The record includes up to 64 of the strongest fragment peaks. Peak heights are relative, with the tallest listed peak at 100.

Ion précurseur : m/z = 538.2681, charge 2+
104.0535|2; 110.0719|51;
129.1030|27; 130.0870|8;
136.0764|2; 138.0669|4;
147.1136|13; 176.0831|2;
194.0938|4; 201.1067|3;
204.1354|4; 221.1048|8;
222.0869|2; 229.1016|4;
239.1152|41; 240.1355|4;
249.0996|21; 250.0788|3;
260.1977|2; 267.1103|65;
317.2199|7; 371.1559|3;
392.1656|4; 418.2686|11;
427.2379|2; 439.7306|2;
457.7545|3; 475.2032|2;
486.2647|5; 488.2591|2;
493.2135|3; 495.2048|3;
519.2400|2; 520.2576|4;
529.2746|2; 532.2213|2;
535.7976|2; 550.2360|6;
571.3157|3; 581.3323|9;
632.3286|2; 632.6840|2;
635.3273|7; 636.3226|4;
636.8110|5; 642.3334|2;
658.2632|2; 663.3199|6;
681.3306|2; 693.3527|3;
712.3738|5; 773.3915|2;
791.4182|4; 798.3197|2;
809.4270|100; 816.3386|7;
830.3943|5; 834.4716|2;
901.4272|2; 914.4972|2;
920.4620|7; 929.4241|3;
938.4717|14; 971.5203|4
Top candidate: HEPMYTGLK
Chance of being right: 99%
PTMs: none
Monoisotopic mass: 1074.5168 Da
Precursor mass error: +4.5 ppm
Intensity explained: 80%
Cleavages seen: 8 of 8
Measured neutral mass: 1074.522 Da
Termini: one end was not made by the enzyme
Order not shown by the fragments: none
Peak assignments: y1 = 147.1136 | y2 = 260.1977 | y3 = 317.2199 | y4 = 418.2686 | y5 = 581.3323 | y6 = 712.3738 | y7 = 809.4270 | y8 = 938.4717 | b2 = 267.1103 | b4 = 495.2048 | b5 = 658.2632 | b7 = 816.3386 | b8 = 929.4241 | y1-H2O = 129.1030 | y1-NH3 = 130.0870 | y7-H2O = 791.4182 | y8-H2O = 920.4620 | b2-H2O = 249.0996 | b6-H2O 2+ = 371.1559 | a2 = 239.1152 | a8 = 901.4272 | int PM-CO = 201.1067 | int PM = 229.1016 | int PMY = 392.1656 | int PMYT = 493.2135 | int PMYTG = 550.2360 | int PMYTGL = 663.3199 | Imm-M = 104.0535 | Imm-H = 110.0719 | Imm-Y = 136.0764

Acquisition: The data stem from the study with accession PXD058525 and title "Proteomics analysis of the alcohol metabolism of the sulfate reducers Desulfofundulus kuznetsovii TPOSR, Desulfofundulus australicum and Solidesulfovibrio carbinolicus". Sample conditions: material: cells; genotype: wild type; treatment: electron donor: ethanol; dose: 20 mM; medium: sulfate basal medium with cobalt and vitamin B12; time: mid-exponential phase. The digest was prepared with trypsin. Acquired on Orbitrap Exploris 480 with HCD.